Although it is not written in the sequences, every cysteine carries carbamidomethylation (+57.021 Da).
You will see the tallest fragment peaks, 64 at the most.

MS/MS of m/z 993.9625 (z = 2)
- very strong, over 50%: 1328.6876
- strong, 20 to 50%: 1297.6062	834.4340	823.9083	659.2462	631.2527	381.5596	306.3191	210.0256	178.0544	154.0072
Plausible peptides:
1) GMMAMHPPGKDGIFMPNR: 60%
Observed mass: 1985.910 Da
Ion assignments: 834.4340 is y7, 1328.6876 is y12, 659.2462 is b6, 631.2527 is a6

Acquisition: Species listed for the study: Leishmania tarentolae and Trypanosoma cruzi cruzi. The digestion used trypsin. The instrument used was Q Exactive.